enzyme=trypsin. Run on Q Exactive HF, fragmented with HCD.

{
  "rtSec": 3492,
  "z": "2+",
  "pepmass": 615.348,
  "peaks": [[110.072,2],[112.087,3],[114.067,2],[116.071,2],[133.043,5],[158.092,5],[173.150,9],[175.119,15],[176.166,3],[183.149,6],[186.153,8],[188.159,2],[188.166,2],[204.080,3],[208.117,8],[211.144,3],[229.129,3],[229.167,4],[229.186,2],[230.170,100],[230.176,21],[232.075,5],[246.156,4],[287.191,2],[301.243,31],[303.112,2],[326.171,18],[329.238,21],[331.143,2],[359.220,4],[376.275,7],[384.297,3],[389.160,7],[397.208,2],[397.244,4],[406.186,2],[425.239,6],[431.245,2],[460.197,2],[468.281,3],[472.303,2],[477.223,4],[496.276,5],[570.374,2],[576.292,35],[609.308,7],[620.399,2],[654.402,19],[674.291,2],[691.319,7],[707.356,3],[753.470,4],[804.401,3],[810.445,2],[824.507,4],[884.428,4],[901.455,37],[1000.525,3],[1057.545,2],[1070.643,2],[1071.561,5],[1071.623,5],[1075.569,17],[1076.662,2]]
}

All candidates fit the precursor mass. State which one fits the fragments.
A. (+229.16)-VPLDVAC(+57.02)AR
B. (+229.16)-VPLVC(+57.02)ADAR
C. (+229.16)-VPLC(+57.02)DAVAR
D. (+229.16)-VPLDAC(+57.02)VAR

Choice A ((+229.16)-VPLDVAC(+57.02)AR). Matching b and y ions: 12 for A, 6 for B, 6 for C and 8 for D.

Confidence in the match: 99%
Peak identities: cleaved tag (230.17) | y8 (901.46) | y5 (576.29) | a1 (301.24) | b1 (329.24) | b4 (654.40) | internal PLD (326.17) | y1 (175.12) | y6 (691.32) | y3-NH3 (389.16) | internal PL-CO (183.15) | internal PLDV (425.24) | imm(C(cam)) (133.04) | y1-NH3 (158.09) | internal PLDVA (496.28) | internal AC(+57.02) (232.08) | y4 (477.22) | y2 (246.16) | b6 (824.51) | b5 (753.47) | y8-NH3 (884.43) | y2-NH3 (229.13) | internal PL (211.14) | internal AC(+57.02)-CO (204.08) | y7 (804.40) | imm(R-NH3) (112.09) | internal VAC(+57.02) (331.14) | y4-NH3 (460.20) | y3 (406.19) | y6-NH3 (674.29) | internal AC(+57.02)A (303.11)